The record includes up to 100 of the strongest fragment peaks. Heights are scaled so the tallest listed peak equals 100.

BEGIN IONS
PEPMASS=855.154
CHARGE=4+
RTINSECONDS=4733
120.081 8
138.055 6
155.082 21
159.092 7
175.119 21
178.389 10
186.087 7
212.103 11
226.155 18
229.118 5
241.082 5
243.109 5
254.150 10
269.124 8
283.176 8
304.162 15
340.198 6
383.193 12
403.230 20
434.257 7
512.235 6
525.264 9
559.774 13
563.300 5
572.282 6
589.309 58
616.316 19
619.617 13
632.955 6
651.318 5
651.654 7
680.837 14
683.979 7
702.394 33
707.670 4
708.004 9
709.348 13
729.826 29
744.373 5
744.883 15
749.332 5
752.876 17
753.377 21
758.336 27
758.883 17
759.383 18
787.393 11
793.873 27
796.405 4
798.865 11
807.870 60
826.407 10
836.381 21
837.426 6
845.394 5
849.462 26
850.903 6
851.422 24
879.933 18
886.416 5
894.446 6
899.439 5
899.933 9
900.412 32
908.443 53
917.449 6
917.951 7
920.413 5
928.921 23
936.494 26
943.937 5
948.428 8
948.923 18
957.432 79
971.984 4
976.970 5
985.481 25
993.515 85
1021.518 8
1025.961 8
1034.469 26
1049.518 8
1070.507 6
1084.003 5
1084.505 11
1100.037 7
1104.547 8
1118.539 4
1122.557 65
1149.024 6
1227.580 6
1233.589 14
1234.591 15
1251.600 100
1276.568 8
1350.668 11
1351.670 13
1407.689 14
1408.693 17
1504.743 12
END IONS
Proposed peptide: [TMTpro]-EEGASRDS[Phospho]LEGVGQGGPGVEEGSFIWVER (fairly high, 90%); else [TMTpro]-EEGAS[Phospho]RDSLEGVGQGGPGVEEGSFIWVER (very low, 5%)
Positional isomers that this scan does not fully resolve.
PTMs: a TMTpro tag on the N-terminus and phosphorylation on S8 | Monoisotopic mass: 3416.5846 Da | Matched intensity: 84% | Backbone bonds with an ion: 22 of 28 | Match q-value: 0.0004 | Protein: Paralemmin-3 (Palm3, A2TJV2) | Protein positions: 328-356 | Taxon: Mus musculus | Measured neutral mass: 3416.587 Da | Stretches of unproven order: G3-D7, S8-E10
Peak labels (best match): 175.12: y1, 304.16: y2, 403.23: y3, 589.31: y4, 702.39: y5, 849.46: y6, 936.49: y7, 993.52: y8, 1122.56: y9, 1251.60: y10, 1350.67: y11, 1407.69: y12, 1504.74: y13, 752.88: y13++, 434.26: b1, 563.30: b2, 1049.52: b7, 525.26: b7++, 729.83: b10++, 758.34: b11++, 807.87: b12++, 836.38: b13++, 900.41: b14++, 928.92: b15++, 957.43: b16++, 1034.47: b18++, 1084.00: b19++, 572.28: y4-NH3, 1104.55: y9-H2O, 1233.59: y10-H2O, 1118.54: b8-H3PO4, 559.77: b8-H3PO4++, 616.32: b9-H3PO4++, 680.84: b10-H3PO4++, 709.35: b11-H3PO4++, 749.33: b11-H2O++, 758.88: b12-H3PO4++, 798.87: b12-H2O++, 787.39: b13-H3PO4++, 851.42: b14-H3PO4++, 879.93: b15-H3PO4++, 920.41: b15-NH3++, 908.44: b16-H3PO4++, 948.43: b16-H2O++, 948.92: b16-NH3++, 985.48: b18-H3PO4++, 1025.96: b18-NH3++, 1276.57: b23-NH3++, 1021.52: a7, 850.90: parent-NH3++++, 155.08: int GP, 186.09: int GQ, 212.10: int GGP, 229.12: int VE, 243.11: int GQG, 254.15: int PGV, 269.12: int GGPG, 383.19: int PGVE, 512.24: int PGVEE, 120.08: F immonium, 159.09: W immonium, 753.38: y13++ isotope, 759.38: b12-H3PO4++ isotope, 1084.51: b19++ isotope, 1234.59: y10-H2O isotope, 1351.67: y11 isotope, 1408.69: y12 isotope

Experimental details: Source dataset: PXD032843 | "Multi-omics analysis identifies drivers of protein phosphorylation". Organism(s): Mus musculus. Digestion enzyme: trypsin. The data were collected using HCD fragmentation.